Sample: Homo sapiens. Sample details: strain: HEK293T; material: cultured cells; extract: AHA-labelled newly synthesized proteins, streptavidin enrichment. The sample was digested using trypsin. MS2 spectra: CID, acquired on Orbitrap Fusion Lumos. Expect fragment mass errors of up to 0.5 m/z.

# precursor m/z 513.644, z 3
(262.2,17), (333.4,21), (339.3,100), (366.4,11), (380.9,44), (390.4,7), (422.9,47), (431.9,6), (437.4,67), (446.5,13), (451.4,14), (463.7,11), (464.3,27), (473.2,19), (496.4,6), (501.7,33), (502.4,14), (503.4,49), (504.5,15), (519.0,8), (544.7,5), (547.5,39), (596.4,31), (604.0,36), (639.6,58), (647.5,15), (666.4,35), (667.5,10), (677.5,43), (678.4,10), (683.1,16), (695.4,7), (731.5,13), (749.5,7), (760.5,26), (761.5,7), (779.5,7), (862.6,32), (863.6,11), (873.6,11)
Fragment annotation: y_2 262.2, y_3 333.4, y_5 503.4, y_6 666.4, y_7 779.5, y_7++ 390.4, b_4 647.5, b_5 760.5, b_6 873.6, b_6++ 437.4, b_7++ 519.0, b_8++ 547.5, b_9++ 604.0, b_10++ 639.6, b_11++ 683.1, y_5 isotope 504.5, y_6 isotope 667.5, b_5 isotope 761.5
Match: [TMTpro]-ATGILLYGLASR
Assignment confidence: almost certain
Mods: a TMTpro tag on the N-terminus
Elemental formula: C64[13C]7H120N16[15N]2O19
Calculated mass: 1537.9153 Da
Intensity explained: 47%
Bond coverage: 8 of 11
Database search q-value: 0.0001
Protein match: Glutamine--tRNA ligase (QARS1, P47897)
Species: Homo sapiens